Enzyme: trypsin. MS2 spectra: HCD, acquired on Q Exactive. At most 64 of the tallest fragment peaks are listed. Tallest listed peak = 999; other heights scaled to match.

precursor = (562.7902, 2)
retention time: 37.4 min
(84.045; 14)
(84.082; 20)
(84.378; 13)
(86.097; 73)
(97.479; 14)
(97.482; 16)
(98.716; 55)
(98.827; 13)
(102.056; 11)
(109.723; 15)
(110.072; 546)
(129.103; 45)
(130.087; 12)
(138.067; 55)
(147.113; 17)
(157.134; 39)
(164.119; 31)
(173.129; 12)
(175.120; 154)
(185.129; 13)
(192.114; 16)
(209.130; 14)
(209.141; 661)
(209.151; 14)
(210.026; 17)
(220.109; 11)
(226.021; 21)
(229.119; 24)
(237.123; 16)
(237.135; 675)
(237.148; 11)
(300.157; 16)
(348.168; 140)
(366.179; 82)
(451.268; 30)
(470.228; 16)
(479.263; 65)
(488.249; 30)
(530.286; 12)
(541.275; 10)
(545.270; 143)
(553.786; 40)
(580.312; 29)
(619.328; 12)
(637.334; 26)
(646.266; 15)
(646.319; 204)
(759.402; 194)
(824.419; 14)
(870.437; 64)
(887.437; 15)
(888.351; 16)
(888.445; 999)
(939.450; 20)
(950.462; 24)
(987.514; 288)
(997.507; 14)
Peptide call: HVEITGPTDR, probability 0.99
Molecular formula: C47H77N15O17
Mass error: +3.3 ppm
Intensity explained: 88%
Bond coverage: 7 of 9
Neutral mass: 1123.566 Da
Residues the ladder does not order: P7-D9
Assigned peaks:
(84.045; 14) (imm. E-H2O)
(84.082; 20) (none)
(84.378; 13) (none)
(86.097; 73) (imm. L/I)
(97.479; 14) (none)
(97.482; 16) (none)
(98.716; 55) (none)
(98.827; 13) (none)
(102.056; 11) (imm. E)
(109.723; 15) (none)
(110.072; 546) (imm. H)
(129.103; 45) (none)
(130.087; 12) (none)
(138.067; 55) (none)
(147.113; 17) (none)
(157.134; 39) (none)
(164.119; 31) (none)
(173.129; 12) (none)
(175.120; 154) (y1)
(185.129; 13) (none)
(192.114; 16) (none)
(209.130; 14) (none)
(209.141; 661) (a2)
(209.151; 14) (none)
(210.026; 17) (none)
(220.109; 11) (none)
(226.021; 21) (none)
(229.119; 24) (internal VE)
(237.123; 16) (none)
(237.135; 675) (b2)
(237.148; 11) (none)
(300.157; 16) (none)
(348.168; 140) (b3-H2O)
(366.179; 82) (b3)
(451.268; 30) (a4)
(470.228; 16) (none)
(479.263; 65) (b4)
(488.249; 30) (y4)
(530.286; 12) (none)
(541.275; 10) (none)
(545.270; 143) (y5)
(553.786; 40) (p-H2O(2+))
(580.312; 29) (b5)
(619.328; 12) (b6-H2O)
(637.334; 26) (b6)
(646.266; 15) (none)
(646.319; 204) (y6)
(759.402; 194) (y7)
(824.419; 14) (none)
(870.437; 64) (y8-H2O)
(887.437; 15) (none)
(888.351; 16) (none)
(888.445; 999) (y8)
(939.450; 20) (none)
(950.462; 24) (b9)
(987.514; 288) (y9)
(997.507; 14) (none)